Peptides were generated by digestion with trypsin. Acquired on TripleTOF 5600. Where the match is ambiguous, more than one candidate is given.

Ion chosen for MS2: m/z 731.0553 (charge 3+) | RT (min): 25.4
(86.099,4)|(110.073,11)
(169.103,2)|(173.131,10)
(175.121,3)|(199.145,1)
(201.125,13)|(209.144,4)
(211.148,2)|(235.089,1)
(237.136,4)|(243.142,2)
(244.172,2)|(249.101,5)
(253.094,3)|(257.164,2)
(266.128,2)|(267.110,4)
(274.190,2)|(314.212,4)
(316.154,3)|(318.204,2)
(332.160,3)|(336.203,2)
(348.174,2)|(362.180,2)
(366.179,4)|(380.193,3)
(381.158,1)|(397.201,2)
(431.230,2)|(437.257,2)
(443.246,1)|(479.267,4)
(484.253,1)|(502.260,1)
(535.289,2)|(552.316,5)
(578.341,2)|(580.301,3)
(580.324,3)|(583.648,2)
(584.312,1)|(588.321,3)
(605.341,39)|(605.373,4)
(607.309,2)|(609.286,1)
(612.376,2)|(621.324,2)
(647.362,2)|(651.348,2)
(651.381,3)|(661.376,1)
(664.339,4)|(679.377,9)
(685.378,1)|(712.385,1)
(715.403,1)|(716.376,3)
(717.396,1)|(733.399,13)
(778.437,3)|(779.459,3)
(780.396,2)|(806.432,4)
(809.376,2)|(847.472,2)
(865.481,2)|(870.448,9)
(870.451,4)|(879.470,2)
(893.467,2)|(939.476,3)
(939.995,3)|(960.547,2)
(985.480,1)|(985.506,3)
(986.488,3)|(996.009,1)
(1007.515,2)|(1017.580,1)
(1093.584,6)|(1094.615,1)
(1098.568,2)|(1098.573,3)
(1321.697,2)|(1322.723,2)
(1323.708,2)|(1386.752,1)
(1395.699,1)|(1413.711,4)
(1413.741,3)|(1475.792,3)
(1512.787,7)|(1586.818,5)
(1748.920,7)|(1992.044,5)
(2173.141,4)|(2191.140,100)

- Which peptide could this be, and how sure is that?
  SLLEHVVSLDIDHQPAYVR (near certain)

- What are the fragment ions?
  86.099 [imm(L/I)]; 110.073 [imm(H)]; 173.131 [a2+]; 175.121 [y1+]; 199.145 [int. VV]; 201.125 [b2+]; 237.136 [int. HV]; 249.101 [int. EH-H2O]; 253.094 [int. DH]; 257.164 [y2-NH3+]; 267.110 [int. EH]; 274.190 [y2+]; 314.212 [b3+]; 332.160 [int. PAY]; 336.203 [int. HVV]; 362.180 [int. LEH-H2O]; 366.179 [int. EHV]; 380.193 [int. LEH]; 431.230 [int. PAYV]; 437.257 [y3+]; 443.246 [b4+]; 552.316 [a5+]; 580.301 [b5+]; 588.321 [y5-NH3+]; 605.341 [y5+]; 607.309 [y10++]; 651.381 [a6+]; 661.376 [b6-H2O+]; 679.377 [b6+]; 716.376 [y6-NH3+]; 733.399 [y6+]; 778.437 [b7+]; 806.432 [y14++]; 847.472 [b8-H2O+]; 865.481 [b8+]; 870.451 [y7+]; 939.476 [y16++]; 960.547 [b9-H2O+]; 985.480 [y8+]; 996.009 [y17++]; 1093.584 [b10+]; 1098.568 [y9+]; 1321.697 [b12+]; 1395.699 [y12-H2O+]; 1413.711 [y12+]; 1512.787 [y13+]; 1586.818 [b14+]; 1748.920 [y15+]; 2191.140 [precursor+]